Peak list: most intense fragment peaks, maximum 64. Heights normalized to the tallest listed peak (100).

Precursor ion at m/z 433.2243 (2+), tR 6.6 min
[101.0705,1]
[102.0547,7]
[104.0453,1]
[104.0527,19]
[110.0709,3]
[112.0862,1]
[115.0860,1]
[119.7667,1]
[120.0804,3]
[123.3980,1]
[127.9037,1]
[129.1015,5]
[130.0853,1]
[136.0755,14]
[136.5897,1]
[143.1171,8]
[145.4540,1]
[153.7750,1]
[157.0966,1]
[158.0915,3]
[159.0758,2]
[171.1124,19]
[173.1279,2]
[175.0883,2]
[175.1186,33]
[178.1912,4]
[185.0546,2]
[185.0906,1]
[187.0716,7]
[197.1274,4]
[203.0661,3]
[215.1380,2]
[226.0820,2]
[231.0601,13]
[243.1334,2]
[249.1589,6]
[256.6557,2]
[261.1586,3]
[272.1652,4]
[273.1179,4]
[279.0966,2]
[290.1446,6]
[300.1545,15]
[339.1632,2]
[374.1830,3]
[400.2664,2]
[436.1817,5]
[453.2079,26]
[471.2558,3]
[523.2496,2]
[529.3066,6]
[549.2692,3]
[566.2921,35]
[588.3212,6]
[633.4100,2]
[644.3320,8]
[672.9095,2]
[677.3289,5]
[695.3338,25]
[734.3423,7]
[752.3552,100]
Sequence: LGELYDR (confident)
Modified residues: none | Formula: C38H60N10O13 | Calculated monoisotopic mass: 864.4341 Da | Precursor mass error: -0.1 ppm | Matched intensity: 72% | Cleavages seen: 6 of 6 | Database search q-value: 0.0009 | Neutral mass: 864.434 Da | Order taken from the database: none
Peaks accounted for: [(175.1186, "y1"), (290.1446, "y2"), (453.2079, "y3"), (566.2921, "y4"), (695.3338, "y5"), (752.3552, "y6"), (171.1124, "b2"), (300.1545, "b3"), (158.0915, "y1-NH3"), (273.1179, "y2-NH3"), (436.1817, "y3-NH3"), (549.2692, "y4-NH3"), (677.3289, "y5-H2O"), (339.1632, "y5-H2O++"), (734.3423, "y6-H2O"), (143.1171, "a2"), (159.0758, "int(GE-CO)"), (187.0716, "int(GE)"), (215.1380, "int(EL-CO)"), (243.1334, "int(EL)"), (279.0966, "int(YD)"), (102.0547, "immonium E"), (112.0862, "immonium R-NH3"), (136.0755, "immonium Y")]

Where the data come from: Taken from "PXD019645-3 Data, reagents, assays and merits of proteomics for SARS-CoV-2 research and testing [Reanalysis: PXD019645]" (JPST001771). Experimental condition: material: cells. Protease for the digest: trypsin. Spectra from Orbitrap Fusion Lumos.